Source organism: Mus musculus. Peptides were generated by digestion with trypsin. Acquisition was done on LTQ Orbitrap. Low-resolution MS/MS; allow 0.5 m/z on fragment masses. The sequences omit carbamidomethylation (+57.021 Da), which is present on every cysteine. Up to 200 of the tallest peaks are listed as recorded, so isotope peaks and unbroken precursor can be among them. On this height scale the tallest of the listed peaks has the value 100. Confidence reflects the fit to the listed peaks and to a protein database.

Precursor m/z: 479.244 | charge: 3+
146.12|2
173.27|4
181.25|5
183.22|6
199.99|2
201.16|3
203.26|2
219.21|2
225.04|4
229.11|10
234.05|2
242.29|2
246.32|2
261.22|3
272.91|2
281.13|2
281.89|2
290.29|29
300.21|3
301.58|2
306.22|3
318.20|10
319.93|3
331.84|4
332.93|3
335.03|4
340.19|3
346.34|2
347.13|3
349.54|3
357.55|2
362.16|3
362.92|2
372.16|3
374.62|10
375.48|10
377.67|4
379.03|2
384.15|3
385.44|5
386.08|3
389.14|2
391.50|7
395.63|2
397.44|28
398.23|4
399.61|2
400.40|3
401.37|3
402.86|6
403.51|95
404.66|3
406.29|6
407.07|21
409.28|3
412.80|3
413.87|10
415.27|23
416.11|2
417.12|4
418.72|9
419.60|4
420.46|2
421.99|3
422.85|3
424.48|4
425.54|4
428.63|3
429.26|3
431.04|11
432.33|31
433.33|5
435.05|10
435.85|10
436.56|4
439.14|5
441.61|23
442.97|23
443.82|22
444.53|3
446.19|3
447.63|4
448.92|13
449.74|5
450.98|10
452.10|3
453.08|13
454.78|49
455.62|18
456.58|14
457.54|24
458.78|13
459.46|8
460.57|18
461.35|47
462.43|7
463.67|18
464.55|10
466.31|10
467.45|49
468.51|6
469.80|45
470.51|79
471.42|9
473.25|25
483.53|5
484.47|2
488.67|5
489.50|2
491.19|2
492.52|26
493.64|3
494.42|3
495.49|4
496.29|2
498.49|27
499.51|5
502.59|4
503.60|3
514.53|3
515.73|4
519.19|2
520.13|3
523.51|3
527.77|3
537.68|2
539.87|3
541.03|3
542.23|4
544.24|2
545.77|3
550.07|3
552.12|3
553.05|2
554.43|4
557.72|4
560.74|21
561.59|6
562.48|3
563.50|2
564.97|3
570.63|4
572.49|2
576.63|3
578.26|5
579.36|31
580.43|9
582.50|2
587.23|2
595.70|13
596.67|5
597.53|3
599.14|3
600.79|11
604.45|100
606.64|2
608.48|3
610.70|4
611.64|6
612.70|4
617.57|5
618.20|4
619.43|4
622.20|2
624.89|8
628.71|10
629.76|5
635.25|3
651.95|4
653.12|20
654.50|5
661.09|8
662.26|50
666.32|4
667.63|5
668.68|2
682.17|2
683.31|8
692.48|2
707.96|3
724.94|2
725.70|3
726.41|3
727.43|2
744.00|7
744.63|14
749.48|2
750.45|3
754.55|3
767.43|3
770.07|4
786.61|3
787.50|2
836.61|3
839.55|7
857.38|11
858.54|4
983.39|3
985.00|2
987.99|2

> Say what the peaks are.
318.20: y2+; 432.33: y3+; 579.36: y4+; 290.29: y4++; 418.72: y7++; 492.52: y8++; 560.74: y9++; 604.45: y10++; 403.51: y10+++; 662.26: y11++; 229.11: b2+; 453.08: b4+; 857.38: b8+; 628.71: b11++; 415.27: y3-NH3+; 473.25: prec-H2O+++; 416.11: y3-NH3+ isotope; 433.33: y3+ isotope; 580.43: y4+ isotope; 858.54: b8+ isotope

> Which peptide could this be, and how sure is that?
LDSHFSGLFNHR[Label:13C(6)] - confident

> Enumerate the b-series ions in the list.
b2, b4, b8 and b11.

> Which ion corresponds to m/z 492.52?
The signal at m/z 492.52 corresponds to y8++, namely the last 8 residues (FSGLFNHR), charge 2+.